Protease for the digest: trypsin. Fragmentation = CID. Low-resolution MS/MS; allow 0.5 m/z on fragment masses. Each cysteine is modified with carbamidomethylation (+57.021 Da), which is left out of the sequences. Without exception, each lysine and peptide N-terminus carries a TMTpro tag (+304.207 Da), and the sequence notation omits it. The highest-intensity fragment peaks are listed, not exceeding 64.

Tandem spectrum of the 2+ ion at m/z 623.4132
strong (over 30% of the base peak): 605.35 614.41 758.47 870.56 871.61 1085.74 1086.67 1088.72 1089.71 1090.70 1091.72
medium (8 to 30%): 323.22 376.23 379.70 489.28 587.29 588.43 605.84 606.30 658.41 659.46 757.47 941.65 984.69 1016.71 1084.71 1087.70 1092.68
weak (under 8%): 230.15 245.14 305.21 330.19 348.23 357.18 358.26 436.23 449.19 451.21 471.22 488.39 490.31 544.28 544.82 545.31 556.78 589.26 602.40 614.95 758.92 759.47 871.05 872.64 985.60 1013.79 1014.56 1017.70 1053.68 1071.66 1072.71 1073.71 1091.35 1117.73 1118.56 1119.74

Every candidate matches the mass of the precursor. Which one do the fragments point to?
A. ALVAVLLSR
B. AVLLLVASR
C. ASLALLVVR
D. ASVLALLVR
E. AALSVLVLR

The answer is A.

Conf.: 99%
Assigned peaks:
245.14,y2-17
348.23,a1
357.18,y3-18
358.26,y3-17
376.23,b1
379.70,y7^2
488.39,y4
489.28,b2
490.31,b2 iso1
587.29,y5
588.43,b3
589.26,b3 iso1
614.41,p-18^2
658.41,y6
659.46,b4
757.47,y7
758.47,b5
870.56,y8
871.61,b6
872.64,b6 iso1
984.69,b7
985.60,b7 iso1
1053.68,b8-18
1071.66,b8
1072.71,b8 iso1